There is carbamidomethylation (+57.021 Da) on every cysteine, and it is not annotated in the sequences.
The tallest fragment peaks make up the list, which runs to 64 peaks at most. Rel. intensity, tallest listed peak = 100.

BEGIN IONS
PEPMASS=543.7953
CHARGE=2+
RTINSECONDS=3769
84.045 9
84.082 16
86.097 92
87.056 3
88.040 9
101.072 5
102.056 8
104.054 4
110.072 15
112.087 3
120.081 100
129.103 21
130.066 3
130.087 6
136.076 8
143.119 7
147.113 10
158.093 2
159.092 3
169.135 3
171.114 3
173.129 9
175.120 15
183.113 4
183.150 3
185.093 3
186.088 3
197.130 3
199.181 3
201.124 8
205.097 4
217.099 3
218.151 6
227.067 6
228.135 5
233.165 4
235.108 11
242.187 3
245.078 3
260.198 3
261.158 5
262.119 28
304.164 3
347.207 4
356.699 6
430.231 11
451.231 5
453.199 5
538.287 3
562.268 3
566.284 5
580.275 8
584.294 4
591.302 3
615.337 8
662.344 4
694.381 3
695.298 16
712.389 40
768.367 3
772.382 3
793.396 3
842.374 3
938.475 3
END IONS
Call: GGFLPPEEIK (confidence 99%)
Mods: none; Chemical formula: C51H79N11O15; Matched intensity: 61%; Source protein: 5'-3' exoribonuclease 2 (XRN2, Q9H0D6); Position in protein: 143-152; Taxon: Homo sapiens; Neutral mass: 1085.576 Da; Order not shown by the fragments: G1-F3, P6-E8
Marked peaks: 84.045: Imm-E-H2O; 84.082: Imm-K-NH3; 86.097: Imm-L/I; 87.056: a2+; 102.056: Imm-E; 120.081: Imm-F; 129.103: y1-H2O+; 130.087: y1-NH3+; 147.113: y1+; 205.097: GF internal; 242.187: y2-H2O+; 260.198: y2+; 262.119: b3+; 356.699: y6++; 453.199: PPEE internal; 566.284: PPEEI internal; 615.337: y5+; 694.381: y6-H2O+; 712.389: y6+

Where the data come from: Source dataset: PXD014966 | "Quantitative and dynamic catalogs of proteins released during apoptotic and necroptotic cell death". The material is from Homo sapiens. Sample conditions: time: 3 h; method: label-free. Digestion: trypsin. Peptide fragmentation: HCD.